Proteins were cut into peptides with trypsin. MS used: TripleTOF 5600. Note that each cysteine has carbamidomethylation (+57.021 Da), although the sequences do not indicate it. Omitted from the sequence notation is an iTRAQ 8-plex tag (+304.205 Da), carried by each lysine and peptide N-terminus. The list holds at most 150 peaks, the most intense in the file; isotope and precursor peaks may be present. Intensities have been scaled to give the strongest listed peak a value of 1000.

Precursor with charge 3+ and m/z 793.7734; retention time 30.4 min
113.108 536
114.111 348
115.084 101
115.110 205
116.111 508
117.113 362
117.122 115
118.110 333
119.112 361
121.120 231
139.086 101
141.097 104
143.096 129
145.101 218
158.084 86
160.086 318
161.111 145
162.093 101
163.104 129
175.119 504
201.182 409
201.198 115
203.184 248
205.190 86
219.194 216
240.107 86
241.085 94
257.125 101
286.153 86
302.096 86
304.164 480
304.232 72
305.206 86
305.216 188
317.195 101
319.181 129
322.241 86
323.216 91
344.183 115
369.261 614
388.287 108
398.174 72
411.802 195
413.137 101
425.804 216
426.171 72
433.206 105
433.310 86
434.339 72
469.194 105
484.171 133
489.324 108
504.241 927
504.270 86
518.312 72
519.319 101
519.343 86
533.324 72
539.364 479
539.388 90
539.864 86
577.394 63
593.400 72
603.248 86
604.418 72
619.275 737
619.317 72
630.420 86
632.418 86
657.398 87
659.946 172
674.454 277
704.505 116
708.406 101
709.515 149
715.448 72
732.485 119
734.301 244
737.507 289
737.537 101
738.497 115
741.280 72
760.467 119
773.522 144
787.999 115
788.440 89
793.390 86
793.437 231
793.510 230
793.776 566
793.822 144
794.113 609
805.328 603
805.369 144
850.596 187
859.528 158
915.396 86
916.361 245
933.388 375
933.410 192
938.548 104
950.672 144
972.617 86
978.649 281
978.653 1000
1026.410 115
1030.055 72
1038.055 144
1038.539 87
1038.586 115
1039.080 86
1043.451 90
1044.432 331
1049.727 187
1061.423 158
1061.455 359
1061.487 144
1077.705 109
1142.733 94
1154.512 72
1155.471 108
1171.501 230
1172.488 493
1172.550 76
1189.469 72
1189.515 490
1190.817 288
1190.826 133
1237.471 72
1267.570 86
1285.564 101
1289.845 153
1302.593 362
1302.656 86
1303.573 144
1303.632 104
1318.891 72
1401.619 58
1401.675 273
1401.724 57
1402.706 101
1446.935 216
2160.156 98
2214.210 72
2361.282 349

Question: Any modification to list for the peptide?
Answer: Modifications to report: none.

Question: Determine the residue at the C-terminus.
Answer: R, arginine.

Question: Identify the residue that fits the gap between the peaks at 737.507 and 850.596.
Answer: Gap of 113.089 observed, consistent with residue mass 113.084 for leucine or isoleucine (L/I).

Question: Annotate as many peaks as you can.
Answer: 175.119: y1; 304.164: y2; 433.206: y3; 504.241: y4; 619.275: y5; 734.301: y6; 805.328: y7; 933.388: y8; 1061.455: y9; 1189.515: y10; 1302.593: y11; 1401.675: y12; 737.507: b1; 369.261: b1²⁺; 850.596: b2; 425.804: b2²⁺; 978.653: b3; 1077.705: b4; 539.364: b4²⁺; 1190.817: b5; 1318.891: b6; 659.946: b6²⁺; 1446.935: b7; 787.999: b8²⁺; 938.548: b11²⁺; 1038.586: b13²⁺; 286.153: y2-H2O; 915.396: y8-H2O; 916.361: y8-NH3; 1043.451: y9-H2O; 1044.432: y9-NH3; 1171.501: y10-H2O; 1172.488: y10-NH3; 1285.564: y11-NH3; 715.448: b7-NH3²⁺; 1030.055: b13-NH3²⁺; 709.515: a1; 950.672: a3; 1049.727: a4; 793.776: precursor³⁺; 257.125: internal-QQ; 305.216: whole tag; 113.108: reporter ion; 114.111: reporter ion; 115.110: reporter ion; 116.111: reporter ion; 117.113: reporter ion; 117.122: reporter ion; 118.110: reporter ion; 119.112: reporter ion; 121.120: reporter ion; 539.864: b4²⁺+i; 794.113: precursor³⁺+i; 1039.080: b13²⁺+i

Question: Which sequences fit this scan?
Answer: KIQVLQQQADDAEER [99%]

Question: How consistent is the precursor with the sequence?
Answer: m/z calculated: 793.7744. Resulting error: -1.3 ppm.

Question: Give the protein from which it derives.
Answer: Tropomyosin 3, related sequence 7 (Tpm3-rs7, D3Z2H9), residues 13 to 27 (not unique: other genes encoding it, 1).